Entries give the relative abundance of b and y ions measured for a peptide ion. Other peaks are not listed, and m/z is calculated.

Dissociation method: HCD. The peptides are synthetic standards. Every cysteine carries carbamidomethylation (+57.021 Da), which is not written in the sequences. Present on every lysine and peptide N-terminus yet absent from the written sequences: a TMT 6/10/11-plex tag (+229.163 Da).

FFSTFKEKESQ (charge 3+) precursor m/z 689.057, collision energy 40
147.076 / 25 = y1
234.108 / 5 = y2
377.239 / 100 = b1
524.307 / 43 = b2
603.858 / 9 = y6++
608.860 / 11 = b6++
611.339 / 43 = b3
673.381 / 16 = b7++
677.393 / 9 = y7++
712.387 / 23 = b4
720.409 / 36 = y4
727.916 / 9 = y8++
771.432 / 16 = y9++
844.967 / 25 = y10++
849.452 / 27 = y5
859.455 / 14 = b5
1206.709 / 7 = y6

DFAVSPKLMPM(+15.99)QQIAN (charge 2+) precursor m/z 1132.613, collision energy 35
133.061 / 4 = y1
204.098 / 7 = y2
345.197 / 46 = b1
492.266 / 27 = b2
563.303 / 58 = b3
658.903 / 45 = b8++
662.371 / 61 = b4
724.423 / 100 = b9++
749.403 / 46 = b5
772.949 / 8 = b10++
817.387 / 11 = y7
846.456 / 8 = b6
910.496 / 18 = b12++
960.518 / 7 = y15++
974.525 / 44 = b13++
1031.068 / 21 = b14++
1066.586 / 17 = b15++
1203.714 / 29 = b7
1316.798 / 23 = b8
1447.838 / 36 = b9

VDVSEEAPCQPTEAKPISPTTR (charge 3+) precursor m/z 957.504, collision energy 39
175.119 / 25 = y1
276.167 / 5 = y2
329.239 / 22 = b1
444.266 / 90 = b2
474.267 / 20 = y4
543.334 / 30 = b3
561.299 / 22 = y5
564.851 / 6 = y8++
600.369 / 15 = y9++
630.366 / 23 = b4
664.890 / 5 = y10++
674.383 / 5 = y6
759.409 / 52 = b5
763.941 / 32 = y12++
771.436 / 66 = y7
888.451 / 100 = b6
956.512 / 16 = y15++
959.488 / 84 = b7
1056.541 / 4 = b8
1128.694 / 6 = y8
1199.731 / 15 = y9
1216.572 / 5 = b9
1328.774 / 5 = y10
1344.630 / 6 = b10
1429.821 / 7 = y11
1526.874 / 37 = y12

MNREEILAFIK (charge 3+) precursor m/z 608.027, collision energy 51
316.181 / 20 = b3++
361.211 / 42 = b1
376.276 / 100 = y1
380.702 / 19 = b4++
445.224 / 97 = b5++
475.254 / 32 = b2
489.360 / 44 = y2
501.766 / 33 = b6++
558.308 / 25 = b7++
593.826 / 7 = b8++
631.355 / 7 = b3
636.428 / 21 = y3
707.465 / 15 = y4
760.397 / 5 = b4
820.549 / 4 = y5
889.440 / 34 = b5
1002.524 / 15 = b6
1115.608 / 9 = b7
1186.645 / 5 = b8

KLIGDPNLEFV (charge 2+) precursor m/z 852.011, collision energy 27
118.086 / 1 = y1
265.155 / 8 = y2
394.197 / 1 = y3
493.326 / 60 = b5++
541.852 / 1 = b6++
587.428 / 3 = b1
598.874 / 16 = b7++
655.416 / 31 = b8++
700.512 / 2 = b2
718.377 / 16 = y6
719.937 / 100 = b9++
793.471 / 42 = b10++
813.596 / 5 = b3
870.618 / 1 = b4
985.645 / 20 = b5
1196.740 / 2 = b7
1309.824 / 2 = b8
1438.867 / 2 = b9